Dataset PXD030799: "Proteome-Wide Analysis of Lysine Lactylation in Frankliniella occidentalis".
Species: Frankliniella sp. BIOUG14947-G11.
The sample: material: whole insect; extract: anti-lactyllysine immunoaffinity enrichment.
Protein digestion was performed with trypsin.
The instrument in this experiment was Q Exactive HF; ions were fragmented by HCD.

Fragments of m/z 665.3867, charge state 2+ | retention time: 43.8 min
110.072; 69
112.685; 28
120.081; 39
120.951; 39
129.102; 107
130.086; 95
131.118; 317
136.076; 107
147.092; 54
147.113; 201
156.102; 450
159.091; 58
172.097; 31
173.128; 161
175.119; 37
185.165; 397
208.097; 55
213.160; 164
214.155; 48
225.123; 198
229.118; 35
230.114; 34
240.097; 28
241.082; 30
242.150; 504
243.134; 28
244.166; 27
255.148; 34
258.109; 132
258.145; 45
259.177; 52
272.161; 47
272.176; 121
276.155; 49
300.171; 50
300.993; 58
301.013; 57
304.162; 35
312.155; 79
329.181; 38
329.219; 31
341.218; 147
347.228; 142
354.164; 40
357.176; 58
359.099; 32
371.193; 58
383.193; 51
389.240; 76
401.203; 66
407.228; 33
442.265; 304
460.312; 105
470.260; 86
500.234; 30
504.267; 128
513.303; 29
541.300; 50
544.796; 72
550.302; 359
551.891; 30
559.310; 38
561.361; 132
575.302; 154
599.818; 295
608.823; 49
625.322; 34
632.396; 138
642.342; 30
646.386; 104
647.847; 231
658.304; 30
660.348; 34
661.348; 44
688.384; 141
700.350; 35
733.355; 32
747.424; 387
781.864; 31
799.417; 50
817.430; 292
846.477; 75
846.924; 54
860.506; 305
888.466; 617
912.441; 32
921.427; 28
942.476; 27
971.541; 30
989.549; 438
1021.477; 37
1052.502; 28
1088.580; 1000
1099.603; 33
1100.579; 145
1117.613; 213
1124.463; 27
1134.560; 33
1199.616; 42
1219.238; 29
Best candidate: VLQEIDATLK(+72.02)K (fairly confident)
Mods: lactylation on K10; Molecular formula: C59H104N14O20; Mass error: +2.8 ppm; Share of listed intensity explained: 36%; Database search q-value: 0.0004; Observed mass: 1328.759 Da
Fragment assignments:
mz,ion
147.11,y1
347.23,y2
460.31,y3
561.36,y4
632.40,y5
747.42,y6
860.51,y7
989.55,y8
1117.61,y9
559.31,y9^2+
213.16,b2
341.22,b3
470.26,b4
129.10,y1-18
130.09,y1-17
329.22,y2-18
971.54,y8-18
1099.60,y9-18
1100.58,y9-17
550.30,y9-18^2+
185.17,a2
442.27,a4
371.19,int LQE
401.20,int IDAT